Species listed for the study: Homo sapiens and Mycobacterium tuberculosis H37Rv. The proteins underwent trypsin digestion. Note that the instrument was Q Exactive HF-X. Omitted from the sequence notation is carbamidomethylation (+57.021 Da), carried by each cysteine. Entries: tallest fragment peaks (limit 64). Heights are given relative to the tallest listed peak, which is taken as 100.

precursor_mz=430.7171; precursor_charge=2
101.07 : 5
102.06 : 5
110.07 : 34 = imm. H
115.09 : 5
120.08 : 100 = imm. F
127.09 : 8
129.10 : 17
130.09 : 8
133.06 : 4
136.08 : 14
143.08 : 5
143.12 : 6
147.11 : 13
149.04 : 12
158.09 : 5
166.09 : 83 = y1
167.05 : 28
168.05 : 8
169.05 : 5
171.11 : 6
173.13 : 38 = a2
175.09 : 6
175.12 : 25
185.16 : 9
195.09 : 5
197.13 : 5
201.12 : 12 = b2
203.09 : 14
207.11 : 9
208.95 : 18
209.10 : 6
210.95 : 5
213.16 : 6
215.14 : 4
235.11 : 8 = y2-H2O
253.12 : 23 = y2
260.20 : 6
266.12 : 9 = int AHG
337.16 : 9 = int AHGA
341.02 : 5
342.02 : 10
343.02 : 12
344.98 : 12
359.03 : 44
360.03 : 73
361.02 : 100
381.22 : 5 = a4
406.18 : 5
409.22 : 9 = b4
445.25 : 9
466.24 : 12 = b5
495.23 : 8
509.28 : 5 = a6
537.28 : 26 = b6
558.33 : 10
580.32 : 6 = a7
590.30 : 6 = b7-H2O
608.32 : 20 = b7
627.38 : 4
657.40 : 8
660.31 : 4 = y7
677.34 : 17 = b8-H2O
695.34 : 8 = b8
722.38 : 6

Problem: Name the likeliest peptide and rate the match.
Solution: SLAHGAASF - confident, 99%

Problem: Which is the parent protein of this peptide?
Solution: Elongation factor G-like protein (Rv0120c, P9WNM9, Mycobacterium tuberculosis), residues 683 to 691.

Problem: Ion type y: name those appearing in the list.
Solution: y1, y2 and y7.

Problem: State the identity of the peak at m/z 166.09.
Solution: The peak at m/z 166.09 belongs to y1, i.e. the last residue (F), charge 1+.

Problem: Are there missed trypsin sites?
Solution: Zero missed sites.